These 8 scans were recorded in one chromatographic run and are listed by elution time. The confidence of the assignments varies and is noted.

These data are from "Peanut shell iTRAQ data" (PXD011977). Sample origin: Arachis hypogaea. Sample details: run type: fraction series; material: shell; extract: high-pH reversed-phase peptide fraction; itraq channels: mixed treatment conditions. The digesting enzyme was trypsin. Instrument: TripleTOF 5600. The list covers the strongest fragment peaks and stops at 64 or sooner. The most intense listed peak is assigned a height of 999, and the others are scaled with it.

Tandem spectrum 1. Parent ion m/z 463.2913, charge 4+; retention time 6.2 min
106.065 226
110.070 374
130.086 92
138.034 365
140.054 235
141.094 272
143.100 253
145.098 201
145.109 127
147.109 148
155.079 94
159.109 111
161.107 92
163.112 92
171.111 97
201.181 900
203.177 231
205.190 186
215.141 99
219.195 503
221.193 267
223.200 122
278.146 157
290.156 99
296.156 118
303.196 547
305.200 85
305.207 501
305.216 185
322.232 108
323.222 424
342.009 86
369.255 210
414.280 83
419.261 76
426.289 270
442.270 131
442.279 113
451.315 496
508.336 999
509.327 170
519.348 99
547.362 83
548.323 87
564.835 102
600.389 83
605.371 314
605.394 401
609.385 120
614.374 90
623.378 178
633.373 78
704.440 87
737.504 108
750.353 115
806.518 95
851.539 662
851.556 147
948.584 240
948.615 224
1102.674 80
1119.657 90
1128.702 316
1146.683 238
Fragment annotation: none made
Sequence: not identified

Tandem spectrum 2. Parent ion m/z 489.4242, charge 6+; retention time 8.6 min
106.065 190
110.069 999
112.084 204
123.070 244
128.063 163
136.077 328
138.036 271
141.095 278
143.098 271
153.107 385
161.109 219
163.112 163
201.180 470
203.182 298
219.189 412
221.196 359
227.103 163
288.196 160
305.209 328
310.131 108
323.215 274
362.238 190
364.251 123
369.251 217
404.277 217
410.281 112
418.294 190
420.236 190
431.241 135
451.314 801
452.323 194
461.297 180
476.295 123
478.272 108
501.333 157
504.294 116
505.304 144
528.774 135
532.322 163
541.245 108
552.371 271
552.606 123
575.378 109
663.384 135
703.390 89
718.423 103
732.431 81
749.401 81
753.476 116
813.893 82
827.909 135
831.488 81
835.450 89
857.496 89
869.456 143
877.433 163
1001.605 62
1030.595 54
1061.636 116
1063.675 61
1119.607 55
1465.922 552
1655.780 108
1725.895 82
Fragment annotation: none made
Sequence: unidentified

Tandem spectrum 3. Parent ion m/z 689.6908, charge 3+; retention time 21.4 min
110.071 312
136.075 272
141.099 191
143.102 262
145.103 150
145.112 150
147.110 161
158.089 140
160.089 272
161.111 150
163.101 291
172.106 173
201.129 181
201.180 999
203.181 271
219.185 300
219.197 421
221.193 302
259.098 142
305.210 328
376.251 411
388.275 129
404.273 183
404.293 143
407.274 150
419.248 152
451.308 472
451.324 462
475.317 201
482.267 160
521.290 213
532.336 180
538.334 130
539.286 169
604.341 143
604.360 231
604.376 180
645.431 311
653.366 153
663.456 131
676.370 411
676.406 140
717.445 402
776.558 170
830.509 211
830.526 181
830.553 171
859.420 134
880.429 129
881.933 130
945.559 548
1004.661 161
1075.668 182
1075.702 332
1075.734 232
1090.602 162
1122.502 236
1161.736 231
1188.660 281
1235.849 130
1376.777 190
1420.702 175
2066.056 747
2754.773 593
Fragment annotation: 676.370 y6+, 945.559 y8+ +LR, 1420.702 y12+, 419.248 b1+ +[+304.2054]-N, 532.336 b2+ +I, 1122.502 b7+, 158.089 y1-NH3+, 136.075 Imm-Y, 305.210 tag ion
Sequence: [+304.2054]-NIDNMDDLRPGAIYR
Confidence: 55%
Close rivals: -
Probably mixed in: [+304.2054]-AVEILVK[+304.2054], charge 2, m/z 690.46; its peaks: 475.317 b2+, 604.360 b3+, 717.445 b4+, 830.526 b5+, 1004.661 y6+

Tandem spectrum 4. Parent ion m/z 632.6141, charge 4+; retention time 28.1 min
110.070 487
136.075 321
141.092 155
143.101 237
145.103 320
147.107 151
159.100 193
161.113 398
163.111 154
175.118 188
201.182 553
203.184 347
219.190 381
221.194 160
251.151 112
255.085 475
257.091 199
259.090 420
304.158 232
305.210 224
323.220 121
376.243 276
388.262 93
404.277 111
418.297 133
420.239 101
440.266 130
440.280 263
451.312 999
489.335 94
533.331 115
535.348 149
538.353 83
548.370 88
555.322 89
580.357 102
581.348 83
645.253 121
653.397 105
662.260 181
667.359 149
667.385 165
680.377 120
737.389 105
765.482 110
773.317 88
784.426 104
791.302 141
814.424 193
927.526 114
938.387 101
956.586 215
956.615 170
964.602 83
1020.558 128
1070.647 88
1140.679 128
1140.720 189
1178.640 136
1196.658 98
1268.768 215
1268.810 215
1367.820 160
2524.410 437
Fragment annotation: none made
Sequence: unknown

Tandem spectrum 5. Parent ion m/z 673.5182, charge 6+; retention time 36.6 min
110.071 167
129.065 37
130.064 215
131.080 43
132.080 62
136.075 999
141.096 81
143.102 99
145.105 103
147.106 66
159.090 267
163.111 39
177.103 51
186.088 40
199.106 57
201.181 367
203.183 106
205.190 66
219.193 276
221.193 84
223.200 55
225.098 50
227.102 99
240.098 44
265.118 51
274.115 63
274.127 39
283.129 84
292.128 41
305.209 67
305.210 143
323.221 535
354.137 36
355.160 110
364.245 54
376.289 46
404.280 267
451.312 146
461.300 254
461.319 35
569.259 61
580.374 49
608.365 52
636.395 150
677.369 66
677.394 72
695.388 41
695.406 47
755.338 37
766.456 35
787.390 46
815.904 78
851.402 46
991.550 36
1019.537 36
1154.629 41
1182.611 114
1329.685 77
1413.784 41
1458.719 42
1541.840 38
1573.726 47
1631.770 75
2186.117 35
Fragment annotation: none made
Sequence: unidentified

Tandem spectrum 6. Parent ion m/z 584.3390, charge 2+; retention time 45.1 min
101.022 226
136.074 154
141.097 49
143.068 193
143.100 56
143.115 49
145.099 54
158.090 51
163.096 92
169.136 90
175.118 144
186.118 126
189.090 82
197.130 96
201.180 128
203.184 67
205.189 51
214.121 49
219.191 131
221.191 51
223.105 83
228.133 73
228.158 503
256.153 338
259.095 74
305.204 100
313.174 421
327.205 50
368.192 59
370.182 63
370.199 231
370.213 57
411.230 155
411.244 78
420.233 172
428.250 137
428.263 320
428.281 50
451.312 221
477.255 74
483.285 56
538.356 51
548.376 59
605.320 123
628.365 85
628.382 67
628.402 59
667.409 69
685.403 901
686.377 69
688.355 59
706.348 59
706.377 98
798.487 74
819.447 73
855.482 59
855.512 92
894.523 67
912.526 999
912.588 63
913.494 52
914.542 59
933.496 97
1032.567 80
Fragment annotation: 175.118 y1+ +R, 685.403 y7+, 798.487 y8+ +L, 370.199 b3+ +[+42.0106]-VEV, 483.285 b4+ +L, 158.090 y1-NH3+
Sequence: [+42.0106]-VEVLAVVPGSR
Confidence: 25%
Close rivals: -

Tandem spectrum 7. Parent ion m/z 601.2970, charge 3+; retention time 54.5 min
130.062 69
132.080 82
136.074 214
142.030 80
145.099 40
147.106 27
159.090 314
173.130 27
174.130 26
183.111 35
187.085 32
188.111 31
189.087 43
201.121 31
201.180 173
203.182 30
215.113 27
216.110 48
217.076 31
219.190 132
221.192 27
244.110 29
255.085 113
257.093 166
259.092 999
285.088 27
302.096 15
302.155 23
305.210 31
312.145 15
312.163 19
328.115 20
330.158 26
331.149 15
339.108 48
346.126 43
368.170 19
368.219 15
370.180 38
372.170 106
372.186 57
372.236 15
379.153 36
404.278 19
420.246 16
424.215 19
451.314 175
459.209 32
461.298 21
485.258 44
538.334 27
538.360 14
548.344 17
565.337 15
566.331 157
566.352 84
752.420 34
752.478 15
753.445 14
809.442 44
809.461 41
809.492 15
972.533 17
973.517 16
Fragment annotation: none made
Sequence: not identified

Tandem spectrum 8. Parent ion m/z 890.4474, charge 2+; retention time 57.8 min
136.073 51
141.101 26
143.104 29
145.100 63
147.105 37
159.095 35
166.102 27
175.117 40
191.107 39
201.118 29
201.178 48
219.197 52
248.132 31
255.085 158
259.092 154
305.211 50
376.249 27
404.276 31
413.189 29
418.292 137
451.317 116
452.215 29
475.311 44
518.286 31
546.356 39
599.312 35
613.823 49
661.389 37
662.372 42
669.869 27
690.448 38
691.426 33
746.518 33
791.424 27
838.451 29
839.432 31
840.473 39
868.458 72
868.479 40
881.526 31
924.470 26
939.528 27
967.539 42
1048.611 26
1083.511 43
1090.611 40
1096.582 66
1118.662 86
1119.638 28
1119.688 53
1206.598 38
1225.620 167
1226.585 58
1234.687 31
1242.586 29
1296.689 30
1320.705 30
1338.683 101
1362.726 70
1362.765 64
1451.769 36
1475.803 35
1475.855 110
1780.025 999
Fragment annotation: none made
Sequence: no confident match